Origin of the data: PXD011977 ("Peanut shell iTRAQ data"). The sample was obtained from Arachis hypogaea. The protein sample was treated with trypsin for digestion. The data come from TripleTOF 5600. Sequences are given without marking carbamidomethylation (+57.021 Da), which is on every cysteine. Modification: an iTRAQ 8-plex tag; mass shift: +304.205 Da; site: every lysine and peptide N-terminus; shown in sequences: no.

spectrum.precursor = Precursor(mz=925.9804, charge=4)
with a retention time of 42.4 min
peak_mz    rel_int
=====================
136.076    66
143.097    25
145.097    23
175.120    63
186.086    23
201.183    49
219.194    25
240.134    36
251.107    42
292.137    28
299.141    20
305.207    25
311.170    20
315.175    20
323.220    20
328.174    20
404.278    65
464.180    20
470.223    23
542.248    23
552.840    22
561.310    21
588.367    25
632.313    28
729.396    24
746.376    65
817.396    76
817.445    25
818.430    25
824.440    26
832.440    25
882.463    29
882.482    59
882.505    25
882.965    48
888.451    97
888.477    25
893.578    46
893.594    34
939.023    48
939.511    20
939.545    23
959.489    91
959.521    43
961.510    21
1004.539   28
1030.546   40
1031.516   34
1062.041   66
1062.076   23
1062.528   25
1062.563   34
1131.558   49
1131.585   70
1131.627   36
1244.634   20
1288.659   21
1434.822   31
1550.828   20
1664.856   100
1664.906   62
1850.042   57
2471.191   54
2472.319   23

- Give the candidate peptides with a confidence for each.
  VGKPNAMQDDVLMDYQGVTAAAANASVAER (near certain, 99%)

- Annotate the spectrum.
  175.120  y1
746.376  y7
888.451  y9
959.489  y10
1030.546  y11
1131.585  y12
404.278  b1
893.594  b3
588.367  b6++
1434.822  b8
1664.906  b10
882.482  b11++
939.023  b12++
1004.539  b13++
1062.041  b14++
824.440  b10-NH3++
136.076  Y immonium

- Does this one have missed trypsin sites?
  No site was missed.

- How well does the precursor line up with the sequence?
  Against the calculated m/z of 925.9775, the error is +3.1 ppm.

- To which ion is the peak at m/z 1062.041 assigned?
  The signal at m/z 1062.041 is annotated b14++: the first 14 residues (VGKPNAMQDDVLMD), charge 2+.